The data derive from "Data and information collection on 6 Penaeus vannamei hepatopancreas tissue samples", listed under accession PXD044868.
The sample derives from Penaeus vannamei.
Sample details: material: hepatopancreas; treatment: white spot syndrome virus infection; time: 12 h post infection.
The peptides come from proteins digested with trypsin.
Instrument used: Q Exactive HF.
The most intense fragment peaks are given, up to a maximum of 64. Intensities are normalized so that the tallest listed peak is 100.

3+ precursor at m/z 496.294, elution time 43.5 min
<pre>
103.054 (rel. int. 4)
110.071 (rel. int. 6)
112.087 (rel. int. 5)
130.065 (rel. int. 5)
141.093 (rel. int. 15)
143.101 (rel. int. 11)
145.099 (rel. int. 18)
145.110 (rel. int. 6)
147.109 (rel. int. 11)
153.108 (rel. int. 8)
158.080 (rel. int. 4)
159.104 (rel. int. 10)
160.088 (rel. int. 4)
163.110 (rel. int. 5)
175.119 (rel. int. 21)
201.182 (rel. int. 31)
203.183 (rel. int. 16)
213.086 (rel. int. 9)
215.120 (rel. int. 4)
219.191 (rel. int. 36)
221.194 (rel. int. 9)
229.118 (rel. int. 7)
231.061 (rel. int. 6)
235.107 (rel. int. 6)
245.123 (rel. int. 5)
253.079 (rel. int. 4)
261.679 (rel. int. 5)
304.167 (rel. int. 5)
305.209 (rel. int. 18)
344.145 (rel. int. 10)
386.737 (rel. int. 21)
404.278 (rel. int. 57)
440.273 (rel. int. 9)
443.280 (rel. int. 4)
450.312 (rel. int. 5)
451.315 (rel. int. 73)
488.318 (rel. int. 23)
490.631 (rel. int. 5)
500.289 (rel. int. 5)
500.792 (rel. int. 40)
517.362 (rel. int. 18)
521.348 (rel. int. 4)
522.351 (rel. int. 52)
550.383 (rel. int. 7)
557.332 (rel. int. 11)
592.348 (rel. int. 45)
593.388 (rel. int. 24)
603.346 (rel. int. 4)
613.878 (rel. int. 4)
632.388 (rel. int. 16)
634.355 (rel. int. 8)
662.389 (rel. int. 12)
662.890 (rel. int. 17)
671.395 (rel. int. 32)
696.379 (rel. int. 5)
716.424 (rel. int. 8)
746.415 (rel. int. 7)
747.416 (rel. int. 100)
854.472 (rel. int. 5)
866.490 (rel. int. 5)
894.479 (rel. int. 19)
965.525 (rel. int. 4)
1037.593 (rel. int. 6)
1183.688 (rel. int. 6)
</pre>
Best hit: (itraq8)-VLDDFAAK(itraq8)
Assignment confidence: 99%
Mods: an iTRAQ 8-plex tag on the N-terminus and an iTRAQ 8-plex tag on K8; Elemental formula: C54[13C]14H111N15[15N]2O19; Matched intensity: 42%; Order taken from the database: none
Matched peaks: y2++ at 261.68, intact tag at 305.21, internal LDD at 344.15, b1 at 404.28, y1 at 451.32, b2 at 517.36, y2 at 522.35, y3 at 593.39, b3 at 632.39, b4 at 747.42, a5 at 866.49, b5 at 894.48, b6 at 965.53